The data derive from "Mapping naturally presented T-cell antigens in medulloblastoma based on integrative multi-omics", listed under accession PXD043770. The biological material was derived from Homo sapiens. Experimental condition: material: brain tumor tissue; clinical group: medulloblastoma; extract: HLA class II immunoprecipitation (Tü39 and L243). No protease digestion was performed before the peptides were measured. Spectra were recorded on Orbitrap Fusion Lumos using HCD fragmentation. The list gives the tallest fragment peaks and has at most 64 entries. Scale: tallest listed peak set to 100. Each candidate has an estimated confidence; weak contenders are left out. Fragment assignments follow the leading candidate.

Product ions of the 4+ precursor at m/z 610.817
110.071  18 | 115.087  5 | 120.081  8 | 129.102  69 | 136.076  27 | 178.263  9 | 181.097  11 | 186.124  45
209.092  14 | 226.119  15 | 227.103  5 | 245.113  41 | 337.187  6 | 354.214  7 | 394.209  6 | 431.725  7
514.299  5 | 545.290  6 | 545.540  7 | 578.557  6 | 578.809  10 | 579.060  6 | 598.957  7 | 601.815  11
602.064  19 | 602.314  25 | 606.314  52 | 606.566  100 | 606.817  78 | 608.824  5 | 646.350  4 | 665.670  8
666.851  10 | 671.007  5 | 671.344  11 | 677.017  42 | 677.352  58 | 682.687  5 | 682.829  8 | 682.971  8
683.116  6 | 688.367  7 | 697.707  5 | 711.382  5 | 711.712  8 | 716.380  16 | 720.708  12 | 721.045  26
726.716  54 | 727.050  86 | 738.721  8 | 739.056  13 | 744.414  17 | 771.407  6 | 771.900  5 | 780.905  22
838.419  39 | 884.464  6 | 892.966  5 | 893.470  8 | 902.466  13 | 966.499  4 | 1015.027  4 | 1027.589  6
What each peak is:
  245.11 y(2)
  688.37 y(6)
  666.85 y(11)(2+)
  716.38 y(12)(2+)
  780.91 y(13)(2+)
  838.42 y(14)(2+)
  902.47 y(15)(2+)
  966.50 y(16)(2+)
  1015.03 y(17)(2+)
  677.02 y(17)(3+)
  738.72 y(19)(3+)
  578.56 y(20)(4+)
  227.10 b(2)
  771.90 y(13)-H2O(2+)
  893.47 y(15)-H2O(2+)
  209.09 b(2)-H2O
  394.21 b(4)-H2O
  431.73 b(8)-H2O(2+)
  606.31 p-H2O(4+)
  606.57 p-NH3(4+)
  354.21 int. KPQ
  136.08 Imm-Y
  578.81 y(20)(4+) isotope
  579.06 y(20)(4+) 2nd isotope
  606.82 p-NH3(4+) isotope
  677.35 y(17)(3+) isotope
  739.06 y(19)(3+) isotope
Putative IDs:
1) EPGKPQKDEVLRYPDRSLSPE [0.99]
Mods: none
Theoretical neutral mass: 2439.2394 Da
Explained intensity: 52%
From protein: Microtubule-associated protein 1A (MAP1A, P78559)
Species: Homo sapiens